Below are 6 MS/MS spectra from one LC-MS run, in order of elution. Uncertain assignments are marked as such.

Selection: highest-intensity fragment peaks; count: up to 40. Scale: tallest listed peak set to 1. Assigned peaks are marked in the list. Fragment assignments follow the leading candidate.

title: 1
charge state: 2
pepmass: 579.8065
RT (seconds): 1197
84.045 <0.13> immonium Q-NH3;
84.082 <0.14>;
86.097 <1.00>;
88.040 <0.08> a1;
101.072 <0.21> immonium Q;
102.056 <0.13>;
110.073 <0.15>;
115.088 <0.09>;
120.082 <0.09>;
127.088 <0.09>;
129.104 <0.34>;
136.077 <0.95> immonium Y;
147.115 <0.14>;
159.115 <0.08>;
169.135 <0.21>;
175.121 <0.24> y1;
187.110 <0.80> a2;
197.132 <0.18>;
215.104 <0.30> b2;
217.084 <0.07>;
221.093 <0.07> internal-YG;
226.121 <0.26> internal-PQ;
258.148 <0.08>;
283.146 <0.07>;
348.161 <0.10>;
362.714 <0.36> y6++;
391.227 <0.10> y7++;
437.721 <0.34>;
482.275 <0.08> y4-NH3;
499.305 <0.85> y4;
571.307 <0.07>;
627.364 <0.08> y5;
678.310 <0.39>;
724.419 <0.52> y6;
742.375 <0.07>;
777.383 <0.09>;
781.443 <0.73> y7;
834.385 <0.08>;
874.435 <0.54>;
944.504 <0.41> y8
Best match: DVYGPQPQVR
Estimated probability: 99%
PTMs: none
Calculated monoisotopic mass: 1157.5829 Da
Explained intensity: 58%
Cleavages seen: 6 of 9
Taxon: Homo sapiens

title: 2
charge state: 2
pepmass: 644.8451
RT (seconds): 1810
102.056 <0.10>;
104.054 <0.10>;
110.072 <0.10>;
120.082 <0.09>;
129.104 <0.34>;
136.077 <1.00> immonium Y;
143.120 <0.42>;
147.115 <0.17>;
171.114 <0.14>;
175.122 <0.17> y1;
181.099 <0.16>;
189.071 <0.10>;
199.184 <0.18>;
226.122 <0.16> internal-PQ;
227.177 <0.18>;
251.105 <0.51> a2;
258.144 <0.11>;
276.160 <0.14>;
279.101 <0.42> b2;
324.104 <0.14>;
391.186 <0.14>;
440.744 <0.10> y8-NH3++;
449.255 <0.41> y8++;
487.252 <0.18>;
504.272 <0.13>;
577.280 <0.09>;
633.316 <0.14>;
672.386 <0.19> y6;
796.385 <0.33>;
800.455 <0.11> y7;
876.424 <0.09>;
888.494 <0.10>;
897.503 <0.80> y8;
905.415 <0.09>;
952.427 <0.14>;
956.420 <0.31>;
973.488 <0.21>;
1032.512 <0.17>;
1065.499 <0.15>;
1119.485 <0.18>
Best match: DYLPQNIQAAR
Estimated probability: 75%

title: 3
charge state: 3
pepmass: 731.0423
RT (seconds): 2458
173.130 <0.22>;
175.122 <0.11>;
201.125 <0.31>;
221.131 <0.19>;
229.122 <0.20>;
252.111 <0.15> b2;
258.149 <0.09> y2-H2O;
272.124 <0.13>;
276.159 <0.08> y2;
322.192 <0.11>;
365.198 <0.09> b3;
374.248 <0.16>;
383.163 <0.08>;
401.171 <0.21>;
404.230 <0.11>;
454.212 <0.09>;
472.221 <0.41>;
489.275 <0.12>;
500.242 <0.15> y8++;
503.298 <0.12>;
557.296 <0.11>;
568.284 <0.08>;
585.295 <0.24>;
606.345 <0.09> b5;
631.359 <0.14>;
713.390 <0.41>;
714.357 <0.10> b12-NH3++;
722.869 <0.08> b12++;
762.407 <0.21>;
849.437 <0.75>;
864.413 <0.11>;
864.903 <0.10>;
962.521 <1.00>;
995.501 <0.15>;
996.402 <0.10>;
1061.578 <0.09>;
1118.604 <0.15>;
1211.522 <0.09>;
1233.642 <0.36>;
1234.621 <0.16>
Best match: HNILQIVDVC(+57.02)HDVEKDEK
Estimated probability: 65%

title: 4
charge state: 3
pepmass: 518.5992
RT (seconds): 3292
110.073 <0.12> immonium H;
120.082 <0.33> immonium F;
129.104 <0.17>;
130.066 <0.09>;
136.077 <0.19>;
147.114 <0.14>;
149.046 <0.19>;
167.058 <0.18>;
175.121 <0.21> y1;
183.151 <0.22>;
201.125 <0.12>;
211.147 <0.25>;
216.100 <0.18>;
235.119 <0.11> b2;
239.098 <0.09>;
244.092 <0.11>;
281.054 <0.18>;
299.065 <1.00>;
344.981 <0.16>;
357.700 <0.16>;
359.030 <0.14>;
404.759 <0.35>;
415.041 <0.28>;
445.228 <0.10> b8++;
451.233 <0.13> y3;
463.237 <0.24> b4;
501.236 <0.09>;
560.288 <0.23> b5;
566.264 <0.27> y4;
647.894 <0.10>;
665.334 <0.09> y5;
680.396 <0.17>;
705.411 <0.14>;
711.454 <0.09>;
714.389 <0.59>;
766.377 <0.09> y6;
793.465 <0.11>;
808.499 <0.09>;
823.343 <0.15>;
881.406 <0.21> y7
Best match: HPLDPIDTVDFER
Estimated probability: 99%
PTMs: none
Calculated monoisotopic mass: 1552.7522 Da
Explained intensity: 27%
Cleavages seen: 9 of 12
Taxon: Homo sapiens

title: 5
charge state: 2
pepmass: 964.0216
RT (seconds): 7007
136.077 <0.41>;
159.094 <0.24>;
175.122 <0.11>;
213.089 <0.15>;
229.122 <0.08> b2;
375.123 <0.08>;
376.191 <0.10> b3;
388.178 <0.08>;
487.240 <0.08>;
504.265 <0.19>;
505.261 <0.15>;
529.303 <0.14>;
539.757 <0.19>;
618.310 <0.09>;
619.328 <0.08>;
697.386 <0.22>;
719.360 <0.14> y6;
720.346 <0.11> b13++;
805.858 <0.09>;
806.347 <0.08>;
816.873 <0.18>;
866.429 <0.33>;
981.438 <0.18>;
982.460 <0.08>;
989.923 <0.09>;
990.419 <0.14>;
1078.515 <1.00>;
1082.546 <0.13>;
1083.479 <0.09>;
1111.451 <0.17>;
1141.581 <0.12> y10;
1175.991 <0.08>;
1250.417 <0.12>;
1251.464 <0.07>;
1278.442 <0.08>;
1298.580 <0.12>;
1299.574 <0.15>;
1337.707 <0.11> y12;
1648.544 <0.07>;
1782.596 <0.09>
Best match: DIFVDPVLHTAC(+57.02)ALDIK
Estimated probability: 35%

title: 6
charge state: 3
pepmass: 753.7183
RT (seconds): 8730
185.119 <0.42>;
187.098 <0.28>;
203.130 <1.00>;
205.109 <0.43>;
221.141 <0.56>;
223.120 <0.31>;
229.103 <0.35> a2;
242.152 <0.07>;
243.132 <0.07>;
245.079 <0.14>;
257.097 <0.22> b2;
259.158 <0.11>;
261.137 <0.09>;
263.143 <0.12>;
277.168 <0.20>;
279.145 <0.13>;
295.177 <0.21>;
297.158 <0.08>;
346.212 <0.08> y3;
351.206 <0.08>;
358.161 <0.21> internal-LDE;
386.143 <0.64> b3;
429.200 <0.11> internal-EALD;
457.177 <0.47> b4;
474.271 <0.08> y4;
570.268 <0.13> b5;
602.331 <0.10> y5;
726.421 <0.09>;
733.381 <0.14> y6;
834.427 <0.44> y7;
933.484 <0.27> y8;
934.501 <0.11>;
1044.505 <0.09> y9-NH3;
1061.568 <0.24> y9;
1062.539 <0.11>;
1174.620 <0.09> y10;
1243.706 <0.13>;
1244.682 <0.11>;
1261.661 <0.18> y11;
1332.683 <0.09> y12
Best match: C(+39.99)IEALDELASLQVTMQQAQK
Estimated probability: 75%

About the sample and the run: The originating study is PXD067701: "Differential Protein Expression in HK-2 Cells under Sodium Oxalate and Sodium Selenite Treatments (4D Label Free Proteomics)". Source species: Homo sapiens. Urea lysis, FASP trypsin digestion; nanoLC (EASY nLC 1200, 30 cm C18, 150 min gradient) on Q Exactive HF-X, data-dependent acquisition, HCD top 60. Cleavage enzyme: trypsin. Fragmentation technique: HCD.